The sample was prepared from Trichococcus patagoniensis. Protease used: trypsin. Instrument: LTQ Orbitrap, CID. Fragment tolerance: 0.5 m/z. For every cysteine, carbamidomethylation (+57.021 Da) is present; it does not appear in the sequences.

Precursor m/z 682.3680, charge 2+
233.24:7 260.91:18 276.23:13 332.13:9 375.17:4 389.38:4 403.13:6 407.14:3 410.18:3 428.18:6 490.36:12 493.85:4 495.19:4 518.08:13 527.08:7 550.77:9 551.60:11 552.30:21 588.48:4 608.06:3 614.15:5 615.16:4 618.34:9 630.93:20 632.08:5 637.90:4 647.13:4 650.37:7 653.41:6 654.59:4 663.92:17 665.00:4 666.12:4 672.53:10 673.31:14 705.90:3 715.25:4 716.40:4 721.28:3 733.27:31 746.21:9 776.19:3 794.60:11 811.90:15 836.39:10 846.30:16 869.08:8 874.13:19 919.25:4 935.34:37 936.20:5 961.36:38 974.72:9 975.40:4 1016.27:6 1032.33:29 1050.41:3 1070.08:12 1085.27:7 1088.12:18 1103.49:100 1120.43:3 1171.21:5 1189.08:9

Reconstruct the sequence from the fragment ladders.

From precursor m/z 682.3680 and charge 2+, the neutral mass comes to 1362.721 Da.

y ladder, starting at 19.018 for water plus a proton, read from the C-terminus:
y2 276.23: +257.21 = a gap, perhaps A + W, or C(+57.02) + P, or E + K/Q, or R + T
y4 490.36: +214.13 = a gap, perhaps D + V, or L/I + T
y5 618.34: +127.98 = K/Q
y6 733.27: +114.93 = D
y7 846.30: +113.03 = L/I
y8 961.36: +115.06 = D
y9 1032.33: +70.97 = A
y10 1103.49: +71.16 = A
The last y ion falls 260.24 short of MH+, which corresponds to a gap, perhaps E + M, or F + L/I, or L/I + M(+15.99), or P + Y

b series, N-terminal end first, starting from the mass of a proton (1.007):
b2 260.91: +259.90 = a gap, perhaps E + M, or F + L/I, or L/I + M(+15.99), or P + Y
b3 332.13: +71.22 = A
b4 403.13: +71.00 = A
b5 518.08: +114.95 = D
b7 746.21: +228.13 = a gap, perhaps D + L/I, or E + V, or M + P, or N + N
b8 874.13: +127.92 = K/Q
b9 975.40: +101.27 = T
Taking water and the last b ion from MH+ leaves 370.32 = residues left unassigned

b 975.40 plus y 276.23 differs from the neutral mass plus two protons by 113.11 = L/I

What the steps support is {259.90}AADLD(K/Q)TL{257.21}; they leave the rest open. Read L as L or I.

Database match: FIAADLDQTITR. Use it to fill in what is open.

259.90 = FI (calculated 260.152)
257.21 = TR (calculated 257.149)
Its calculated mass is 1362.714 Da, and the precursor gives 1362.721.

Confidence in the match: 99%
Fragment matches: b(2) (260.91) | y(2) (276.23) | b(3) (332.13) | a(4) (375.17) | b(4) (403.13) | y(4) (490.36) | b(5) (518.08) | y(10)^2 (552.30) | y(5) (618.34) | precursor-H2O^2 (673.31) | y(6)-H2O (715.25) | y(6) (733.27) | b(7) (746.21) | y(7) (846.30) | b(8) (874.13) | y(8) (961.36) | b(9) (975.40) | y(9) (1032.33) | y(10)-H2O (1085.27) | y(10) (1103.49)